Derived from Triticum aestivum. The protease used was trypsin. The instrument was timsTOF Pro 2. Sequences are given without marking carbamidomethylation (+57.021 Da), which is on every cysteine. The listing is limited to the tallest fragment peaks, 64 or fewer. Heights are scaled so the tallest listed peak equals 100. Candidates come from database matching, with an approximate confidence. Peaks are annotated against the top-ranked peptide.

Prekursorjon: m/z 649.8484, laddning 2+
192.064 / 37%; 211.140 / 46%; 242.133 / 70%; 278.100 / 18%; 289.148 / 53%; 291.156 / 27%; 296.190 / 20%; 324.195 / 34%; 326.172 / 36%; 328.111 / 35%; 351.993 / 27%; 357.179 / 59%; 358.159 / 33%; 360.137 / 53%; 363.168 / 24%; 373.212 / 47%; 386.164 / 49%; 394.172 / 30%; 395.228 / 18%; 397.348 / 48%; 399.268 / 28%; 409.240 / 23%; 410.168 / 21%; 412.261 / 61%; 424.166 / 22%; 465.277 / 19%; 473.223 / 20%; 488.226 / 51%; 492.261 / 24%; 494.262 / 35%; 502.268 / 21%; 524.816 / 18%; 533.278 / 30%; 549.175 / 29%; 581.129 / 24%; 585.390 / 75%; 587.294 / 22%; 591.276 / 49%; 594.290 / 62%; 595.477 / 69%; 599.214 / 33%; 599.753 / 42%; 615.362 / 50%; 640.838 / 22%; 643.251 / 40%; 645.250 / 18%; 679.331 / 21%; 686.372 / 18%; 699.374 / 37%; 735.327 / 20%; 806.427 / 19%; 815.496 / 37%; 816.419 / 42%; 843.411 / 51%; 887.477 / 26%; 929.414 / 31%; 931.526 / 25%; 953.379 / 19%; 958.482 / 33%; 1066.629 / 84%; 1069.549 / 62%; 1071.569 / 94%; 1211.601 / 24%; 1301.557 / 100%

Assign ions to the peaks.
373.212,y3
488.226,y4
816.419,y8
958.482,y10
1071.569,y11
412.261,b4
324.195,b3-NH3
395.228,b4-NH3
465.277,b5-H2O
640.838,p-H2O 2+

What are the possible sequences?
QVIAAAVASDPEK
Est. probability: 99%

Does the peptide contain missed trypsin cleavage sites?
Count: 0.

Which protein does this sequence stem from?
Ubiquitin thioesterase OTU (LOC123143960, W5GQY7), residues 37 to 49; the same sequence is also encoded elsewhere (other genes: 1).

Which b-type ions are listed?
b4.

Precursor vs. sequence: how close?
By calculation the m/z is 649.8512, which means an error of -4.3 ppm.